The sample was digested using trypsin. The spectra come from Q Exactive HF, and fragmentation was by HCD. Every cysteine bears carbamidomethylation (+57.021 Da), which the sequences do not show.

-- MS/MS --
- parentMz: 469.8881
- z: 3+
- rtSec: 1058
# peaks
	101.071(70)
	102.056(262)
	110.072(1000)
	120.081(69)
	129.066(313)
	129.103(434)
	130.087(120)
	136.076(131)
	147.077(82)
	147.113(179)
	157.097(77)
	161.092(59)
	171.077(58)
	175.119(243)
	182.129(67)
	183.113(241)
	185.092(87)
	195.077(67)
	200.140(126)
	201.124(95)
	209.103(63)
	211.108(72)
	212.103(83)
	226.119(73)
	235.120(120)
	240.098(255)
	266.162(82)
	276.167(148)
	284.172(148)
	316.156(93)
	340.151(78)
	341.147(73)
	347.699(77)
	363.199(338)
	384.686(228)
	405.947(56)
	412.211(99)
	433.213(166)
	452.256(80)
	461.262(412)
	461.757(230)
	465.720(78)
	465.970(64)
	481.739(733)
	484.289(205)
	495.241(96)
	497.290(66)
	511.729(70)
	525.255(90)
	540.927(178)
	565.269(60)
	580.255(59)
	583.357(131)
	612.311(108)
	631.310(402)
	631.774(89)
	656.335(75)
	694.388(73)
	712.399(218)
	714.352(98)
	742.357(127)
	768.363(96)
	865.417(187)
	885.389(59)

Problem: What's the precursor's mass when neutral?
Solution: It is 1406.642 Da, since (m/z − 1.00728) × 3 gives that value.

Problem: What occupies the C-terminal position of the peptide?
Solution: The residue is arginine (R).

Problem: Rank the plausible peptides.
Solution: EQTSPPHPEETR
Estimated probability: 99%

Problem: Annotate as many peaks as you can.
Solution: 110.072 = H immonium, 481.739 = y8++, 631.310 = y5+, 102.056 = a1+, 240.098 = b2-H2O+, 175.119 = y1+, 384.686 = y6++, 865.417 = y7+, 433.213 = y7++, 276.167 = y2+, 768.363 = y6+, 316.156 = y5++, 525.255 = y9++, 341.147 = b3-H2O+, 101.071 = Q immonium

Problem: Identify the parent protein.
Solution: Zinc transporter ZIP1 (Slc39a1, Q9QZ03), residues 135 to 146.